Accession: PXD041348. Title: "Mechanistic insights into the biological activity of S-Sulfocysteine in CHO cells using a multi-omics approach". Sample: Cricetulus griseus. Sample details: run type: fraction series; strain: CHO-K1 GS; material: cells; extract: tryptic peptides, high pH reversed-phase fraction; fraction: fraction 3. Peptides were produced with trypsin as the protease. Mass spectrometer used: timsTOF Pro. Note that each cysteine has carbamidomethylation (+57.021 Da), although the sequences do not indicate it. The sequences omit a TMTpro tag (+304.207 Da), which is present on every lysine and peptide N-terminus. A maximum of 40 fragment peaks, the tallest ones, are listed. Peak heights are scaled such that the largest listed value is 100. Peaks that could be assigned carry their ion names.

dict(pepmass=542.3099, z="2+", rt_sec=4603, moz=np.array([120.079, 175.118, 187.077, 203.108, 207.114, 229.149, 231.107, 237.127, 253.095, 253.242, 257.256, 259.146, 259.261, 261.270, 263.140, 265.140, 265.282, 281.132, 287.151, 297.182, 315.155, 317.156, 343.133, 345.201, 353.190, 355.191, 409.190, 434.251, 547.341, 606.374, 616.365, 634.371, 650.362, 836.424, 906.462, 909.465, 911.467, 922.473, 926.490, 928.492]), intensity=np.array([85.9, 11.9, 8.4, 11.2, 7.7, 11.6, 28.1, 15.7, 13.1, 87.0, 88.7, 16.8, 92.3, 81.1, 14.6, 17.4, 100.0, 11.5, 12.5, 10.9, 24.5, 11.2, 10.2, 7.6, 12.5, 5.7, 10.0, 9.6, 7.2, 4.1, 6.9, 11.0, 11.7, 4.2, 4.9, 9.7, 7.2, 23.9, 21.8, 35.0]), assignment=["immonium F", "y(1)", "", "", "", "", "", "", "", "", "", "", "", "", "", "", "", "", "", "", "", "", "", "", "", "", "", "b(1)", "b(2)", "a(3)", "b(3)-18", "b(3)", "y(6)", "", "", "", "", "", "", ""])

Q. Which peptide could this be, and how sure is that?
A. {"ELSFGAR": "fairly confident, 90%"}

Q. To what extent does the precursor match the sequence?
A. Theoretical m/z 542.3095; mass error +0.7 ppm.

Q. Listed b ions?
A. b1, b2 and b3.

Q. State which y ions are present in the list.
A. y1 and y6.

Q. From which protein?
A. Uridine 5'-monophosphate synthase (Umps, G3GSP0), residues 224 to 230.